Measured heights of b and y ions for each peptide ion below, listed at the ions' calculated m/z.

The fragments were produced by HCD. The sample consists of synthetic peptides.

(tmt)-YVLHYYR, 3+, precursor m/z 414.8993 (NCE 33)
[175.119] 0.400 = y1
[319.656] 1.000 = y4^2
[338.182] 0.400 = y2
[371.726] 0.200 = b4^2
[376.198] 0.060 = y5^2
[393.234] 0.700 = b1
[425.732] 0.020 = y6^2
[453.258] 0.020 = b5^2
[492.302] 0.960 = b2
[501.246] 0.980 = y3
[605.386] 0.610 = b3
[638.305] 0.340 = y4
[742.445] 0.020 = b4
[751.389] 0.050 = y5
[850.457] 0.020 = y6

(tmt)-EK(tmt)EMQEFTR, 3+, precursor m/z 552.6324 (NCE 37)
[175.119] 0.479 = y1
[276.167] 0.053 = y2
[358.739] 0.053 = b2^2
[359.213] 0.106 = b1
[423.260] 0.330 = b3^2
[488.781] 0.298 = b4^2
[617.331] 1.000 = b6^2
[649.342] 0.192 = y8^2
[680.336] 0.106 = y5
[690.865] 0.298 = b7^2
[741.389] 0.287 = b8^2
[811.377] 0.170 = y6
[845.513] 0.021 = b3
[940.419] 0.085 = y7
[1233.655] 0.011 = b6

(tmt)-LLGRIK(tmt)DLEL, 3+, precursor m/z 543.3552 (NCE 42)
[132.102] 0.300 = y1
[261.145] 0.050 = y2
[335.234] 0.500 = b4^2
[343.254] 1.000 = b1
[456.338] 0.700 = b2
[513.360] 0.700 = b3
[570.405] 0.100 = b6^2
[586.864] 0.300 = y8^2
[627.919] 0.100 = b7^2
[643.406] 0.600 = y9^2
[846.513] 0.200 = y5
[959.597] 0.100 = y6
[1172.720] 0.050 = y8

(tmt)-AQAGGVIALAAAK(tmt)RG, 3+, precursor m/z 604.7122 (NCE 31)
[301.207] 0.436 = b1
[429.266] 0.256 = b2
[458.301] 0.231 = y7^2
[493.819] 0.256 = y8^2
[550.361] 0.179 = y9^2
[614.346] 0.231 = b5
[656.917] 0.461 = y12^2
[692.435] 0.539 = y13^2
[713.414] 1.000 = b6
[731.473] 0.282 = y5
[756.465] 0.615 = y14^2
[802.510] 0.179 = y6
[826.498] 0.333 = b7
[897.536] 0.359 = b8
[986.631] 0.256 = y8

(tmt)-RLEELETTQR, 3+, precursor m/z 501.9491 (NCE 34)
[175.119] 0.820 = y1
[193.639] 0.160 = b1^2
[250.181] 0.030 = b2^2
[303.178] 0.130 = y2
[314.703] 0.460 = b3^2
[379.224] 0.710 = b4^2
[386.271] 0.040 = b1
[404.225] 0.290 = y3
[435.766] 0.270 = b5^2
[500.287] 1.000 = b6^2
[505.273] 0.950 = y4
[550.811] 0.480 = b7^2
[601.335] 0.420 = b8^2
[634.315] 0.680 = y5
[665.364] 0.400 = b9^2
[747.400] 0.380 = y6
[757.441] 0.050 = b4
[876.442] 0.130 = y7
[999.567] 0.030 = b6
[1005.485] 0.040 = y8
[1100.615] 0.030 = b7
[1118.569] 0.040 = y9

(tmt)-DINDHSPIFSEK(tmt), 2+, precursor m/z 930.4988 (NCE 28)
[345.197] 0.190 = b1
[376.276] 0.270 = y1
[458.281] 0.140 = b2
[505.318] 0.080 = y2
[572.324] 0.100 = b3
[592.350] 0.180 = y3
[687.351] 1.000 = b4
[701.862] 0.020 = y10^2
[739.419] 0.150 = y4
[758.404] 0.130 = y11^2
[824.410] 0.290 = b5
[911.442] 0.450 = b6
[949.556] 0.650 = y6
[1036.588] 0.240 = y7
[1121.579] 0.070 = b8
[1173.646] 0.540 = y8
[1268.647] 0.080 = b9
[1288.673] 0.050 = y9
[1402.716] 0.090 = y10
[1484.722] 0.080 = b11
[1515.800] 0.060 = y11

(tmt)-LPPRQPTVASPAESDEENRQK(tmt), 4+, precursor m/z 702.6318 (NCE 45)
[330.721] 0.020 = y3^2
[343.254] 1.000 = b1
[347.234] 0.250 = b4^2
[376.276] 0.350 = y1
[387.743] 0.210 = y4^2
[411.263] 0.050 = b5^2
[440.307] 0.110 = b2
[452.264] 0.070 = y5^2
[504.334] 0.250 = y2
[510.314] 0.100 = b7^2
[516.785] 0.310 = y6^2
[559.848] 0.130 = b8^2
[574.299] 0.020 = y7^2
[595.366] 0.130 = b9^2
[617.815] 0.130 = y8^2
[638.882] 0.210 = b10^2
[682.336] 0.040 = y9^2
[687.409] 0.020 = b11^2
[693.461] 0.040 = b4
[717.855] 0.080 = y10^2
[722.927] 0.100 = b12^2
[766.381] 0.170 = y11^2
[774.478] 0.060 = y4
[787.449] 0.030 = b13^2
[809.897] 0.080 = y12^2
[822.424] 0.060 = y20^3
[830.965] 0.010 = b14^2
[845.416] 0.050 = y13^2
[888.478] 0.060 = b15^2
[894.950] 0.020 = y14^2
[903.521] 0.030 = y5
[945.474] 0.020 = y15^2
[994.000] 0.030 = y16^2
[1019.620] 0.020 = b7
[1032.564] 0.080 = y6
[1147.590] 0.050 = y7
[1216.622] 0.010 = b20^2
[1234.623] 0.050 = y8
[1276.757] 0.010 = b10
[1363.665] 0.030 = y9
[1434.702] 0.060 = y10
[1531.755] 0.060 = y11
[1618.787] 0.030 = y12
[1689.824] 0.020 = y13

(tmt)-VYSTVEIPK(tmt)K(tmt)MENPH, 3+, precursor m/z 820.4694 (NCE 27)
[156.077] 0.697 = y1
[253.130] 0.893 = y2
[329.239] 0.651 = b1
[367.172] 0.136 = y3
[492.302] 0.242 = b2
[719.916] 1.000 = y8^2
[738.447] 0.182 = b9^2
[776.458] 0.500 = y9^2
[779.450] 0.258 = b5
[840.979] 0.151 = y10^2
[908.493] 0.712 = b6
[941.037] 0.167 = y12^2
[984.553] 0.318 = y13^2
[1021.577] 0.424 = b7
[1047.118] 0.470 = b12^2
[1066.085] 0.545 = y14^2
[1104.139] 0.984 = b13^2
[1438.824] 0.151 = y8

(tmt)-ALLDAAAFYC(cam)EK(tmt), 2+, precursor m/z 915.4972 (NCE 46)
[301.207] 1.000 = b1
[376.276] 0.200 = y1
[414.291] 0.530 = b2
[505.318] 0.080 = y2
[527.375] 0.230 = b3
[642.402] 0.780 = b4
[665.349] 0.090 = y3
[713.440] 0.300 = b5
[784.477] 0.220 = b6
[828.412] 0.050 = y4
[855.514] 0.100 = b7
[975.481] 0.020 = y5
[1002.582] 0.010 = b8
[1046.518] 0.020 = y6

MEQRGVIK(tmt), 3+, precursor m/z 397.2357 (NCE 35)
[245.184] 0.020 = y2^2
[261.090] 0.040 = b2
[376.276] 1.000 = y1
[401.279] 0.090 = y5^2
[465.308] 0.820 = y6^2
[489.360] 0.590 = y2
[529.830] 0.960 = y7^2
[545.250] 0.030 = b4
[588.428] 0.040 = y3
[602.271] 0.100 = b5
[645.450] 0.230 = y4
[701.340] 0.070 = b6